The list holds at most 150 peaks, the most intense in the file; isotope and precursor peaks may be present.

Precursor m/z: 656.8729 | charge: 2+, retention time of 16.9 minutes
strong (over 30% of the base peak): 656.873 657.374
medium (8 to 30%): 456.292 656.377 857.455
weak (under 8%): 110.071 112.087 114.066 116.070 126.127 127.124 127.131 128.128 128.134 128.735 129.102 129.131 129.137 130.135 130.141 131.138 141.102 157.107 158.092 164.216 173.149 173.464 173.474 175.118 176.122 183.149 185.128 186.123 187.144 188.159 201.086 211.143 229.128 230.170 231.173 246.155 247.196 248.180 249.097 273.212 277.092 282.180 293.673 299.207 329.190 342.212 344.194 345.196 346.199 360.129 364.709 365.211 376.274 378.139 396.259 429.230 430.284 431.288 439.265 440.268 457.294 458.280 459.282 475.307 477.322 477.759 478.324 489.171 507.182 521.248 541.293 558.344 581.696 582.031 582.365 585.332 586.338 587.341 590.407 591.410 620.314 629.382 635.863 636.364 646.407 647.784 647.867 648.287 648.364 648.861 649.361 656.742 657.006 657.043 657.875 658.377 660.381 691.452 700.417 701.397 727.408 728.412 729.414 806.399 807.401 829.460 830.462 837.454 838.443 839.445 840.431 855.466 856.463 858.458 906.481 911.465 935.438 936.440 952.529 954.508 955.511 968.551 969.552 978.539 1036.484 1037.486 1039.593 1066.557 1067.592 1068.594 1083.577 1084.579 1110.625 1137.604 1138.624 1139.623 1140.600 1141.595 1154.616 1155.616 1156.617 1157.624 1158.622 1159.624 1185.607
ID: [+229.1629]-DLQAAEPLAR (high)
Mods: a TMT 6/10/11-plex tag on the N-terminus; Share of listed intensity explained: 80%; Backbone bonds with an ion: 8 of 9; Species: Chaetomium thermophilum; Stretches of unproven order: none
Annotation: Imm-R-NH3 at 112.087, tag reporter at 126.127, tag reporter at 127.124, tag reporter at 127.131, tag reporter at 128.128, tag reporter at 128.134, tag reporter at 129.131, tag reporter at 129.137, tag reporter at 130.135, tag reporter at 130.141, tag reporter at 131.138, y1-H2O at 157.107, y1-NH3 at 158.092, y1 at 175.118, y1 M+1 at 176.122, internal PL-CO at 183.149, internal LA at 185.128, internal AE at 201.086, internal PL at 211.143, y2-NH3 at 229.128, whole tag at 230.170, whole tag M+1 at 231.173, y2 at 246.155, internal PLA at 282.180, y3-NH3 at 342.212, b1 at 345.196, b1 M+1 at 346.199, a2 at 430.284, a2 M+1 at 431.288, y4-NH3 at 439.265, y4-NH3 M+1 at 440.268, y4 at 456.292, y4 M+1 at 457.294, b2 at 458.280, b2 M+1 at 459.282, a3 at 558.344, y5 at 585.332, b3 at 586.338, b3 M+1 at 587.341, parent-H2O^2 at 647.867, parent-NH3^2 at 648.364, parent-NH3^2 M+1 at 648.861, parent-NH3^2 M+2 at 649.361, parent^2 at 656.873, parent^2 M+1 at 657.374, parent^2 M+2 at 657.875, parent^2 M+3 at 658.377, a5 at 700.417, y7 at 727.408, b5 at 728.412, b5 M+1 at 729.414, a6 at 829.460, a6 M+1 at 830.462, y8-H2O at 837.454, y8-NH3 at 838.443, y8-NH3 M+1 at 839.445, b6-NH3 at 840.431, y8 at 855.466, y8 M+1 at 856.463, b6 at 857.455, b6 M+1 at 858.458, b7 at 954.508, b7 M+1 at 955.511, y9 at 968.551, y9 M+1 at 969.552, a8 at 1039.593, b8 at 1067.592, b8 M+1 at 1068.594, a9 at 1110.625, b9 at 1138.624, b9 M+1 at 1139.623

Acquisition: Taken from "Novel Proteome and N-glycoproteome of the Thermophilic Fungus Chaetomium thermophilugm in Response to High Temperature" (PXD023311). The sample derives from Thermochaetoides thermophila. Sample conditions: strain: CGMCC 3.17990; material: mycelium; medium: CCM medium; time: 3 days growth; temperature: 30, 50 and 55 °C mixed in one TMT set; fraction: 10. Proteolysis: trypsin. Instrument: Q Exactive Plus, HCD.